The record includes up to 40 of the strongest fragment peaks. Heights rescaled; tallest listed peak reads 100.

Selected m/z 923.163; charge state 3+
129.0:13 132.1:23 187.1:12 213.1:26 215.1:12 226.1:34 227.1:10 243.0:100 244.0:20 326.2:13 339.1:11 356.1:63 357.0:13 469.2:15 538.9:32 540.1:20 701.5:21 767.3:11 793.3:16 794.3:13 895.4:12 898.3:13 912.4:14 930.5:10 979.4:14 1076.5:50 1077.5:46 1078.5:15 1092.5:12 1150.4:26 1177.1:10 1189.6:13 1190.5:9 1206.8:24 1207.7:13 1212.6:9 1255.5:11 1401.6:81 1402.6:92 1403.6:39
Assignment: NQIIANNGSIQNVPDIPADLKELYK
Confidence: 90%
Theoretical neutral mass: 2766.4552 Da
Bonds covered: 10 of 24
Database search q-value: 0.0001
Precursor neutral mass: 2766.467 Da
Order taken from the database: N1-Q2, A5-S9, I10-V13, P14-D15, L20-K25
Fragment ions:
| m/z | ion |
|---|---|
| 793.3 | y6+ |
| 979.4 | y8+ +AD |
| 1076.5 | y9+ +P |
| 1189.6 | y10+ +I |
| 1401.6 | y12+ +PD |
| 701.5 | y12++ |
| 1150.4 | y21++ |
| 767.3 | y21+++ |
| 1206.8 | y22++ +I |
| 243.0 | b2+ +NQ |
| 356.1 | b3+ +I |
| 469.2 | b4+ +I |
| 912.4 | b9+ |
| 930.5 | b18++ |
| 129.0 | y1-H2O+ |
| 339.1 | b3-NH3+ |
| 226.1 | b2-NH3+ or b4-H2O++ |
| 538.9 | y14+++ or y9++ |
| 895.4 | b9-NH3+ or b17++ |
| 357.0 | b3+ iso1 |
| 1190.5 | y10+ iso1 |

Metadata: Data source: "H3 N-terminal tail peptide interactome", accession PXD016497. Organism(s): Xenopus laevis. Sample conditions: material: egg extract; extract: biotinylated H3.3 N-terminal tail peptide pull-down, streptavidin beads. The proteins had been digested by trypsin. Peptides were fragmented with HCD and the spectra were recorded on Orbitrap Fusion. Fragment masses are of low resolution, good to about 0.5 m/z.